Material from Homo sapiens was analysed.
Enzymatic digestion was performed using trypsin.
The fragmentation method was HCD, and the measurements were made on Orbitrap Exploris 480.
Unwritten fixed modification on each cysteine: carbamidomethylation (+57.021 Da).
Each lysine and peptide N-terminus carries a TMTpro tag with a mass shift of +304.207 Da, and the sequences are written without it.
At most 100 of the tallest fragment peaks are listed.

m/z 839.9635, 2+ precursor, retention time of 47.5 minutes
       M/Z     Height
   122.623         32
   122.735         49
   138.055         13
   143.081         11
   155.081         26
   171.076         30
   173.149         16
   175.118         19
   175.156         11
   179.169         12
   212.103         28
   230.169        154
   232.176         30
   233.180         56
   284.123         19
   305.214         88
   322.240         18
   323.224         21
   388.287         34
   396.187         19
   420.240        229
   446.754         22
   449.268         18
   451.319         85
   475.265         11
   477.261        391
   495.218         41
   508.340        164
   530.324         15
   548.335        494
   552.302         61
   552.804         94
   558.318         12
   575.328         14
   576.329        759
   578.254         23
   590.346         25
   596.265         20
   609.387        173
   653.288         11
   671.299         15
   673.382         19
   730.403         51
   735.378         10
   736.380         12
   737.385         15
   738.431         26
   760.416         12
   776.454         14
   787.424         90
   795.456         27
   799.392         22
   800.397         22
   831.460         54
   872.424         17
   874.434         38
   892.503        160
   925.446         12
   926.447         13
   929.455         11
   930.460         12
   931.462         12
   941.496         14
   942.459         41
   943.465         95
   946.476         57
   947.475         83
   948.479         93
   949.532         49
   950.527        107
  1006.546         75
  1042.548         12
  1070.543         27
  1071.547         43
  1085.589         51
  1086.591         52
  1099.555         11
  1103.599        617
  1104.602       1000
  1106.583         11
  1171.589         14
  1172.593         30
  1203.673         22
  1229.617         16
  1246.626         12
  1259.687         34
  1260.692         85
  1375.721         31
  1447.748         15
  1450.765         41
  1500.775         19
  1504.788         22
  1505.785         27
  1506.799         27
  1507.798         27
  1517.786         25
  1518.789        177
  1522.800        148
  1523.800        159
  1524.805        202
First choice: DGVPGGPGETGK (99%)
Molecular formula: C60[13C]14H121N15[15N]4O24
Monoisotopic mass: 1677.9183 Da
Precursor error: -3.5 ppm
Taxon: Homo sapiens
Neutral mass: 1677.912 Da
Order taken from the database: none
Fragment assignments: 155.081 is int. PG | 212.103 is int. PGG | 284.123 is int. PGE | 305.214 is tag ion | 420.240 is b1 | 446.754 is y6²⁺ | 449.268 is a2 | 451.319 is y1 | 475.265 is y7²⁺ | 477.261 is b2 | 495.218 is int. PGGPGE | 508.340 is y2 | 548.335 is a3 | 552.302 is y9²⁺ | 558.318 is b3-H2O | 576.329 is b3 | 609.387 is y3 | 673.382 is b4 | 730.403 is b5 | 738.431 is y4 | 787.424 is b6 | 795.456 is y5 | 892.503 is y6 | 941.496 is b8 | 949.532 is y7 | 1006.546 is y8 | 1042.548 is a9 | 1070.543 is b9 | 1085.589 is y9-H2O | 1086.591 is y9-H2O iso1 | 1103.599 is y9 | 1171.589 is b10 | 1259.687 is y11